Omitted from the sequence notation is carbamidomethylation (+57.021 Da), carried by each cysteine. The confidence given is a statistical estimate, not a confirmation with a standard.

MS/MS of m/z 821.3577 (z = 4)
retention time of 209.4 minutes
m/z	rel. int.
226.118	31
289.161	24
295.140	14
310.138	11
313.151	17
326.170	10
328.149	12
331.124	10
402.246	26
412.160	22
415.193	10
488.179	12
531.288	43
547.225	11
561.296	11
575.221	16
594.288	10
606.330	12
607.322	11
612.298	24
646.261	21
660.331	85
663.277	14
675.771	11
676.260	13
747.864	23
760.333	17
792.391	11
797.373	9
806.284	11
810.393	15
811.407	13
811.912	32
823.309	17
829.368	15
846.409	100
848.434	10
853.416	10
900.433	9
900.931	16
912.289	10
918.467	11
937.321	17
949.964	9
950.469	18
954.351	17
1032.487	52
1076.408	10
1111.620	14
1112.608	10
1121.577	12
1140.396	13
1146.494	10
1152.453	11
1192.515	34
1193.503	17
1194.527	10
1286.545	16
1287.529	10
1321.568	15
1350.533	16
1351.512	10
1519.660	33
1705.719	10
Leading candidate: QWNYACMPTPQSLGEPTECWWEEINR
Posterior probability: 0.99
Modified residues: only the fixed ones | Calculated monoisotopic mass: 3281.4005 Da | Precursor neutral mass: 3281.402 Da | Order not fixed by the main ion series: Q1-A5, P8-T9, P10-L13, G14-E15, P16-T17, N25-R26
Annotation: y2 289.161, y3 402.246, y4 531.288, y5 660.331, y6 846.409, y7 1032.487, y8 1192.515, y9 1321.568, y11 1519.660, y11 2+ 760.333, y13 1705.719, b5 663.277, b6 823.309, b7 954.351, b9 1152.453, y6-NH3 2+ 415.193, b3-NH3 412.160, b4-NH3 575.221, b5-NH3 646.261, b6-NH3 806.284, b7-NH3 937.321, PQ internal 226.118, PQS-H2O internal 295.140, EPT-H2O internal 310.138, PQS internal 313.151, EPT internal 328.149, PTEC internal 488.179, PQSLGE internal 612.298

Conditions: The sample originates from Homo sapiens. Conditions of this sample: material: saphenous vein tissue; clinical group: normal saphenous vein; extract: 4 M guanidine hydrochloride extract. Protease: trypsin. Ions fragmented via HCD.